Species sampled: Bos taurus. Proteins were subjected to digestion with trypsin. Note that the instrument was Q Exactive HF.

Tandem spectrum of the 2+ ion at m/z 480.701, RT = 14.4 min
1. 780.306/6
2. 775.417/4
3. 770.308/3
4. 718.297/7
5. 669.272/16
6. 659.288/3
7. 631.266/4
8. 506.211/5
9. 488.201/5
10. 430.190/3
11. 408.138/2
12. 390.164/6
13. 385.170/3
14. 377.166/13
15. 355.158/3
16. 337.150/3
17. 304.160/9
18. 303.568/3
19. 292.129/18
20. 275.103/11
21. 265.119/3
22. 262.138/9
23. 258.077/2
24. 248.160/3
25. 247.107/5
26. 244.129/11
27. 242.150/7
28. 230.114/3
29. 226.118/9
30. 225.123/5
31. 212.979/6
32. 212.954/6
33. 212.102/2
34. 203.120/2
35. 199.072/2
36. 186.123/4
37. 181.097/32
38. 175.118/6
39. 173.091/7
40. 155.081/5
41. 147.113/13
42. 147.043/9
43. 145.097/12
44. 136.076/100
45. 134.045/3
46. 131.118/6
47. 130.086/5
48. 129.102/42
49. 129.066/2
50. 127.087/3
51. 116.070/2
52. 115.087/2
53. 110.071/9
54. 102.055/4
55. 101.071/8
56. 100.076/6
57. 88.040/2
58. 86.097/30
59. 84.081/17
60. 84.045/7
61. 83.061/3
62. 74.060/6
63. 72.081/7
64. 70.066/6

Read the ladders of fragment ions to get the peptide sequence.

Converting the precursor at m/z 480.701 (2+) to neutral mass gives 959.387 Da.

y ladder, read from the C-terminal end, beginning with water plus a proton (19.018):
y1 134.045: +115.027 = D
y2 262.138: +128.093 = K
y3 377.166: +115.028 = D
y4 506.211: +129.045 = E
y5 669.272: +163.061 = Y
Delta mass, final y ion to intact peptide (MH+): 291.12 = a gap (could be Q + Y, in either order)

These singly charged ions give only part of the sequence: {291.12}YEDKD.

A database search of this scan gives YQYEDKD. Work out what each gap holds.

291.12: YQ, 291.122 by calculation
The whole peptide comes to 959.387 Da, against 959.387 measured.

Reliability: 0.99
Annotated peaks: imm E-H2O = 84.045 | imm K-NH3 = 84.081 | imm D = 88.040 | imm Q = 101.071 | imm E = 102.055 | y1 = 134.045 | imm Y = 136.076 | y2-H2O = 244.129 | y2 = 262.138 | b2-NH3 = 275.103 | b2 = 292.129 | y3 = 377.166 | y6-H2O²⁺ = 390.164 | internal YED = 408.138 | y4-H2O = 488.201 | y4 = 506.211 | y5 = 669.272 | y6-NH3 = 780.306